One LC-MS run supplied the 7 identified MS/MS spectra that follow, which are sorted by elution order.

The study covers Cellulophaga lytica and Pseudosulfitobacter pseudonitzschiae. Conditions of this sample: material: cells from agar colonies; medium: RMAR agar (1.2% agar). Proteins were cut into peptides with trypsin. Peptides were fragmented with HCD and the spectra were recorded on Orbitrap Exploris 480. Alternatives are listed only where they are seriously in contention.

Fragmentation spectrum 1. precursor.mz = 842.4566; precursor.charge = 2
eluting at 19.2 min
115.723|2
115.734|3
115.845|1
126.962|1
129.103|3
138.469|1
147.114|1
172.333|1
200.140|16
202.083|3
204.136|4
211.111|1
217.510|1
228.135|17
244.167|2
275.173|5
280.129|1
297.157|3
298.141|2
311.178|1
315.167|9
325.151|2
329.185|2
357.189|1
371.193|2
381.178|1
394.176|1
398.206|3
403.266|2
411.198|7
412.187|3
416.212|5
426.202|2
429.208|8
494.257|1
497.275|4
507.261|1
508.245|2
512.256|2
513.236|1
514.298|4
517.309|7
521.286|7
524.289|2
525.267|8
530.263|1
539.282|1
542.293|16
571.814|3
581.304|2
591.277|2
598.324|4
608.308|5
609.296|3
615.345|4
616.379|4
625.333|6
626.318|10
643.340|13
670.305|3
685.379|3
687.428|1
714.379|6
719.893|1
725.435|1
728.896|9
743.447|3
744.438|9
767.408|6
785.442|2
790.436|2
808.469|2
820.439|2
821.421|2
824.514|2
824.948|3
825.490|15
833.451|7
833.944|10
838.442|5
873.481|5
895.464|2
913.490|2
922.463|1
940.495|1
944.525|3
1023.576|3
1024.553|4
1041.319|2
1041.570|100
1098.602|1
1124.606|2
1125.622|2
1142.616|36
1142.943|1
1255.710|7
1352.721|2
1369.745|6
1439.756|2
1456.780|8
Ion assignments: 129.10 y1-H2O+ | 147.11 y1+ | 200.14 a2+ | 202.08 internal SN | 204.14 y2+ | 211.11 b2-NH3+ | 228.14 b2+ | 275.17 y3+ | 297.16 b3-H2O+ | 298.14 b3-NH3+ | 315.17 b3+ | 329.19 internal NLT | 403.27 y4+ | 411.20 b4-H2O+ | 412.19 b4-NH3+ | 416.21 internal SNLT | 426.20 internal PAEGA | 429.21 b4+ | 514.30 a5+ | 517.31 y5+ | 521.29 y11++ | 524.29 b5-H2O+ | 525.27 b5-NH3+ | 542.29 b5+ | 571.81 y12++ | 615.35 a6+ | 616.38 y6+ | 625.33 b6-H2O+ | 626.32 b6-NH3+ | 643.34 b6+ | 685.38 y14++ | 687.43 y7+ | 719.89 y15-H2O++ | 728.90 y15++ | 744.44 y8+ | 785.44 y16++ | 833.45 precursor-H2O++ | 833.94 precursor-NH3++ | 873.48 y9+ | 922.46 b9-H2O+ | 944.53 y10+ | 1023.58 y11-H2O+ | 1024.55 y11-NH3+ | 1041.57 y11+ | 1124.61 y12-H2O+ | 1142.62 y12+ | 1255.71 y13+ | 1352.72 y14-NH3+ | 1369.75 y14+ | 1439.76 y15-NH3+ | 1456.78 y15+
Sequences that fit:
1) NLSNLTPAEGAVNKAGK, probability 0.99

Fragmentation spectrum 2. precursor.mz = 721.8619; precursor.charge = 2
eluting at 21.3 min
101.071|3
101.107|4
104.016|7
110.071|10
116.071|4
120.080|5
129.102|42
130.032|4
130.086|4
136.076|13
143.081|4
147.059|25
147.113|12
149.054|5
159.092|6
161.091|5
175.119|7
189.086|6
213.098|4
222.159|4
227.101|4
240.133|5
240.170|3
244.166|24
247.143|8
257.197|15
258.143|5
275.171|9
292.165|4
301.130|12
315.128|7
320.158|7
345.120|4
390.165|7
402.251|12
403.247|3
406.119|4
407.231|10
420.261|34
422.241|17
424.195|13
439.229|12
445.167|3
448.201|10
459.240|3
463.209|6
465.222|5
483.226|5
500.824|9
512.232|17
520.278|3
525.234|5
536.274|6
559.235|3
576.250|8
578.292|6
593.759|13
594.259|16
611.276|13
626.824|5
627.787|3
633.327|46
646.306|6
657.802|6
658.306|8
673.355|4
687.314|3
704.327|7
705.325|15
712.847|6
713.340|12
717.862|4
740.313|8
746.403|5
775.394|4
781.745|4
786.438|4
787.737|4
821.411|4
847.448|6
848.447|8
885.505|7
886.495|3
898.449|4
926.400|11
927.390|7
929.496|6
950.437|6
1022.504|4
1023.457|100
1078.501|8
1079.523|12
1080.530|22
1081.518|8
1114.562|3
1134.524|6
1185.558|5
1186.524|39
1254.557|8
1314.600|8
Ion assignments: 101.11 a1+ | 136.08 imm. Y | 159.09 imm. W | 175.12 y1+ | 240.17 b2-NH3+ | 257.20 b2+ | 402.25 b3-H2O+ | 420.26 b3+ | 439.23 y3+ | 512.23 y8++ | 593.76 y9++ | 594.26 y5-NH3+ | 611.28 y5+ | 657.80 y10++ | 658.31 y10++ isotope | 712.85 precursor-H2O++ | 713.34 precursor-NH3++ | 740.31 y6+ | 926.40 y7+ | 1023.46 y8+ | 1186.52 y9+ | 1314.60 y10+
Sequences that fit:
1) KKYPWEGDYTR, probability 0.99

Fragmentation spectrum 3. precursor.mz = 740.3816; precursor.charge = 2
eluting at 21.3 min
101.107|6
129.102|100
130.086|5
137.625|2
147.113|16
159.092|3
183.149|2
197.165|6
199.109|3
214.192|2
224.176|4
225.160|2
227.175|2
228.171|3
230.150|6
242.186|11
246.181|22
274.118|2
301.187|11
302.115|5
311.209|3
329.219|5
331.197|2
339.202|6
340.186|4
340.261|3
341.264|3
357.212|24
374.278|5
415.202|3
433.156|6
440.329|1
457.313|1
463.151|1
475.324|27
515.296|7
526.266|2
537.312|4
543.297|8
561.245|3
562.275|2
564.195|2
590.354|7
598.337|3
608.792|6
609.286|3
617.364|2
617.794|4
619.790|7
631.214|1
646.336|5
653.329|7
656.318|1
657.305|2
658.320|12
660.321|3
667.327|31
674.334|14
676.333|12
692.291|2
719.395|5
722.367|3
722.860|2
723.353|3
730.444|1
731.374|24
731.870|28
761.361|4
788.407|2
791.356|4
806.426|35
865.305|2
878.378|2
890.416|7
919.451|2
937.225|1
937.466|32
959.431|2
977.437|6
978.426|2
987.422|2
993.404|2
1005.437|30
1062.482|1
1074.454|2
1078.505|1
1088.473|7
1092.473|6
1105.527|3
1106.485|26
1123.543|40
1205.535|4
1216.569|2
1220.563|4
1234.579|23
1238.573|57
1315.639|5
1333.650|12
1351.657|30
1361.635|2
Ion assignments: 101.11 a1+ | 129.10 y1-H2O+ | 130.09 y1-NH3+ | 147.11 y1+ | 159.09 imm. W | 214.19 a2+ | 224.18 b2-H2O+ | 225.16 b2-NH3+ | 228.17 y2-H2O+ | 230.15 internal TK | 242.19 b2+ | 246.18 y2+ | 274.12 internal DW-CO | 302.12 internal DW | 329.22 a3+ | 339.20 b3-H2O+ | 340.19 b3-NH3+ | 357.21 b3+ | 374.28 y3+ | 433.16 internal DWM | 457.31 y4-H2O+ | 463.15 internal MSED | 475.32 y4+ | 515.30 a4+ | 526.27 b4-NH3+ | 543.30 b4+ | 562.28 y9++ | 590.35 y5+ | 608.79 b10-H2O++ | 609.29 b10-NH3++ | 617.79 b10++ | 619.79 y10++ | 646.34 a5+ | 656.32 b5-H2O+ | 657.31 b5-NH3+ | 658.32 b11-H2O++ | 667.33 b11++ | 674.33 b5+ | 676.33 y11++ | 719.40 y6+ | 731.37 precursor-H2O++ | 731.87 precursor-NH3++ | 761.36 b6+ | 806.43 y7+ | 890.42 b7+ | 919.45 y8-H2O+ | 937.47 y8+ | 977.44 a8+ | 987.42 b8-H2O+ | 1005.44 b8+ | 1088.47 b9-H2O+ | 1105.53 y9-H2O+ | 1106.49 b9+ | 1123.54 y9+ | 1216.57 b10-H2O+ | 1220.56 y10-H2O+ | 1234.58 b10+ | 1238.57 y10+ | 1315.64 b11-H2O+ | 1333.65 b11+ | 1351.66 y11+
Sequences that fit:
1) KLDWMSEDTKVK, probability 0.99

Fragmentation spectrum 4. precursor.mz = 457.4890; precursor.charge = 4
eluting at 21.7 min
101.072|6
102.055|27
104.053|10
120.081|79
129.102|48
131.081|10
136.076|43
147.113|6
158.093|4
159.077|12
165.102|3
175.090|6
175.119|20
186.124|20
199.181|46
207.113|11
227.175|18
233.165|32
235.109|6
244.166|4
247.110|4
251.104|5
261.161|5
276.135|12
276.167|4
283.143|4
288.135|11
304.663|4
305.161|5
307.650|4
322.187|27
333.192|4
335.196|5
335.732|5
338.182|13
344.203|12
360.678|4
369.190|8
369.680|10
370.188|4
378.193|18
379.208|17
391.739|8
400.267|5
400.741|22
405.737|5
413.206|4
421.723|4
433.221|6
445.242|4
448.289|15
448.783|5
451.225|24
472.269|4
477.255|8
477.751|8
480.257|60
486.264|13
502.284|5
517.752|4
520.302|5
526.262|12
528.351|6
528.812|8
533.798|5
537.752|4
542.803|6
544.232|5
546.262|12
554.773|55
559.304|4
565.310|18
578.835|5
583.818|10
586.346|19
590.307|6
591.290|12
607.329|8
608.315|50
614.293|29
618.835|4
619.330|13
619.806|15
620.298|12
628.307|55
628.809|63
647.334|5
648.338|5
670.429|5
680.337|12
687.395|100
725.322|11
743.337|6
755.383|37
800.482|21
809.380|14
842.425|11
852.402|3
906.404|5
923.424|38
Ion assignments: 101.07 imm. Q | 102.06 imm. E | 120.08 imm. F | 136.08 imm. Y | 158.09 y1-NH3+ | 175.12 y1+ | 305.16 y2-NH3+ | 307.65 y4++ | 322.19 y2+ | 433.22 y3-H2O+ | 451.23 y3+ | 477.26 b8-H2O++ | 477.75 b8-NH3++ | 486.26 b8++ | 533.80 b9-H2O++ | 542.80 b9++ | 607.33 b10++ | 614.29 y4+ | 680.34 b11-NH3++ | 725.32 y5-H2O+ | 743.34 y5+
Sequences that fit:
1) KLKQEQESLEYEFR, probability 0.90

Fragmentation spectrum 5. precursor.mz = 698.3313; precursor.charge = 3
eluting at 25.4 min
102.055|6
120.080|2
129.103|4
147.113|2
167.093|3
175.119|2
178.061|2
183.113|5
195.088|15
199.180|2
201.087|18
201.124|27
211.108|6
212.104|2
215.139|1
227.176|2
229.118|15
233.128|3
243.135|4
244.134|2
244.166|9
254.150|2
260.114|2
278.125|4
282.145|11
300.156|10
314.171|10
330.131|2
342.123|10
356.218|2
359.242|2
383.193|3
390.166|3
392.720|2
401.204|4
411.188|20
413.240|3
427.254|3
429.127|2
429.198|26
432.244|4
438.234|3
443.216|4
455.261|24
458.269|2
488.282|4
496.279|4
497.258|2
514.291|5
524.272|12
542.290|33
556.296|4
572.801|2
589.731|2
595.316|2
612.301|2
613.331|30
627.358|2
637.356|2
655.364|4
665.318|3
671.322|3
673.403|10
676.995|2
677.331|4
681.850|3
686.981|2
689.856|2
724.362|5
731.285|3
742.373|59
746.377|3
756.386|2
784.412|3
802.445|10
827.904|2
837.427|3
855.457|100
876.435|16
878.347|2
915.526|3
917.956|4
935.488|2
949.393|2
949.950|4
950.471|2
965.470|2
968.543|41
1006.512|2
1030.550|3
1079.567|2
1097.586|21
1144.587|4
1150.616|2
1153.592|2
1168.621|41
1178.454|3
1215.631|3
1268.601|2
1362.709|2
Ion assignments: 102.06 imm. E | 120.08 imm. F | 167.09 a2+ | 175.12 y1+ | 195.09 b2+ | 278.13 b3-CH4SO+ | 342.12 b3+ | 359.24 y3+ | 392.72 y7-H2O++ | 458.27 y8++ | 488.28 y4+ | 572.80 y10++ | 589.73 b10++ | 673.40 y6+ | 677.00 precursor-CH4SO+++ | 677.33 precursor-CH4SO+++ isotope | 681.85 y12++ | 731.29 b6+ | 746.38 y13++ | 802.45 y7+ | 827.90 y14++ | 876.44 y15++ | 878.35 b7+ | 915.53 y8+ | 917.96 y16-CH4SO++ | 949.39 b8+ | 949.95 y16++ | 1030.55 y9+ | 1144.59 y10+ | 1178.45 b10+ | 1215.63 y11+ | 1362.71 y12+
Sequences that fit:
1) GHM[Oxidation]PYEFANDIEGKELAR, probability 0.90
Probably co-isolated: KDFAFENIPSTK (2+), giving 147.11 y1+ | 432.24 y4+ | 935.49 y8+ | 965.47 b8+ | 1153.59 y10+

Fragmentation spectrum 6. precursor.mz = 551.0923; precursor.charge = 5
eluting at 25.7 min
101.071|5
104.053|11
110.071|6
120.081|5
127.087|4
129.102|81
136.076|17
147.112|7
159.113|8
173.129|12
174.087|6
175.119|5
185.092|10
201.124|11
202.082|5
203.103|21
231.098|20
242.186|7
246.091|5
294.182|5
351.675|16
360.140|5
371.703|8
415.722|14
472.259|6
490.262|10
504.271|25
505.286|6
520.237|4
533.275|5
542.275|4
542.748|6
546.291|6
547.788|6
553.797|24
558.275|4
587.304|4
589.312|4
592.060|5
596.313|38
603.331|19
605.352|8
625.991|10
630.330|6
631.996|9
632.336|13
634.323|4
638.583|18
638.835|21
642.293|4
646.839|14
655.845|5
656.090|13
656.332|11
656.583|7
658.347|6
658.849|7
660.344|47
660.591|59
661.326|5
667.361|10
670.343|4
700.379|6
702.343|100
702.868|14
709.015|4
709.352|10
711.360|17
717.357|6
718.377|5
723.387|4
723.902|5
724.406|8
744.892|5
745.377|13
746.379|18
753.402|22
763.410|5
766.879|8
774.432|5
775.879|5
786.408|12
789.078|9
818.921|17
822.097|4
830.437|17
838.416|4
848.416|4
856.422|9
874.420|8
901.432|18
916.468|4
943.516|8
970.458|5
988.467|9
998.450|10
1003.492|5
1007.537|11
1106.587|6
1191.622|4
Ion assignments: 101.07 imm. Q | 104.05 imm. M | 136.08 imm. Y | 173.13 a2+ | 175.12 y1+ | 201.12 b2+ | 351.68 y6++ | 415.72 y7++ | 472.26 y8++ | 490.26 y4+ | 553.80 y9++ | 603.33 y10++ | 632.00 y16+++ | 632.34 y16+++ isotope | 658.35 y11-H2O++ | 658.85 y11-NH3++ | 667.36 y11++ | 670.34 y17+++ | 702.34 y6+ | 744.89 y13-NH3++ | 746.38 y19+++ | 753.40 y13++ | 789.08 y20+++ | 818.92 y14++ | 822.10 y21+++ | 830.44 y7+ | 943.52 y8+ | 1106.59 y9+
Sequences that fit:
1) ISSVKLDDEKMTAQVYLKPDEVSR, probability 0.99
Probably co-isolated: MNFYNVEGK (2+), giving 147.11 y1+ | 246.09 b2+ | 546.29 y5+ | 709.35 y6+ | 856.42 y7+ | 970.46 y8+

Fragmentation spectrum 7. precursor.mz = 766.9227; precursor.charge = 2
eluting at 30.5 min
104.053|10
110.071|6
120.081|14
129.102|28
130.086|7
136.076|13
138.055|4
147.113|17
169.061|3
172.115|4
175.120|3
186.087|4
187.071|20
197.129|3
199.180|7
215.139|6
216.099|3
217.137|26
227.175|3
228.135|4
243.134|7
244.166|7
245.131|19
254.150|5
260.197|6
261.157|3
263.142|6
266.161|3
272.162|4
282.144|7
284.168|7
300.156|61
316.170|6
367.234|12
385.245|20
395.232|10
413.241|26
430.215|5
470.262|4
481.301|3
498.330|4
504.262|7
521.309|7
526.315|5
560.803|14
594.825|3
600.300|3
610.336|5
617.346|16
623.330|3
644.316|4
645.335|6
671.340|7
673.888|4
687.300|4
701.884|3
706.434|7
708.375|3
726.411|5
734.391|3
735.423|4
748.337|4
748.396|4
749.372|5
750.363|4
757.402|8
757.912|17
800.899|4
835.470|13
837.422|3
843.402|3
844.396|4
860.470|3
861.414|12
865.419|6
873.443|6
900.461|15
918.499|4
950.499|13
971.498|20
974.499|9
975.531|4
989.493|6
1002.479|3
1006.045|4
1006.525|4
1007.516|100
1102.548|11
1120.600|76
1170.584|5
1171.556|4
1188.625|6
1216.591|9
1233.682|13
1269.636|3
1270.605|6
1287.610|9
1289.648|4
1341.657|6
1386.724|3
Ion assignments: 120.08 imm. F | 129.10 y1-H2O+ | 130.09 y1-NH3+ | 147.11 y1+ | 169.06 b2-H2O+ | 187.07 b2+ | 199.18 internal LI-CO | 227.18 internal LI | 260.20 y2+ | 272.16 a3+ | 282.14 b3-H2O+ | 300.16 b3+ | 385.25 a4+ | 395.23 b4-H2O+ | 413.24 b4+ | 504.26 y9++ | 521.31 y4+ | 560.80 y10++ | 617.35 y11++ | 673.89 y12++ | 757.91 precursor-H2O++ | 835.47 y7+ | 950.50 y8+ | 1007.52 y9+ | 1120.60 y10+ | 1233.68 y11+ | 1386.72 b13+
Sequences that fit:
1) EGLIIGDEGKNFLK, probability 0.99